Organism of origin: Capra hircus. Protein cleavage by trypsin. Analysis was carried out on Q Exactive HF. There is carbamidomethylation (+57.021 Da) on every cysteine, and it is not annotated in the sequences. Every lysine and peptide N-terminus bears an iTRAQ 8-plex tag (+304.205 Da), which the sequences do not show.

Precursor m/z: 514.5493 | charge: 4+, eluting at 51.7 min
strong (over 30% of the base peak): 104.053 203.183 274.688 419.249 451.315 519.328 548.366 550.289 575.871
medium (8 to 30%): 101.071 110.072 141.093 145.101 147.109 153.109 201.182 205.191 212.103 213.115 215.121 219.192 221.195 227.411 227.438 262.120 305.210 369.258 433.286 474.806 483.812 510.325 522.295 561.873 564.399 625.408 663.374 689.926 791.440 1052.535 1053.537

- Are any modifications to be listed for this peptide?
  No, nothing to report.

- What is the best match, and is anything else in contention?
  NMLQFNLQTLPK
ID confidence: very high

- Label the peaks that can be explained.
    101.071 imm Q
  104.053 imm M
  274.688 y2++
  305.210 whole tag
  419.249 b1
  451.315 y1
  522.295 a2
  548.366 y2
  550.289 b2
  663.374 b3
  791.440 b4
  1052.535 b6
  1053.537 b6 M+1

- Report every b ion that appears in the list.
  b1, b2, b3, b4 and b6.

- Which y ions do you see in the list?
  y1 and y2.

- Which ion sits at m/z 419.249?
  The signal at m/z 419.249 is annotated b1: the first residue (N), charge 1+.

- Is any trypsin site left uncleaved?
  No missed sites.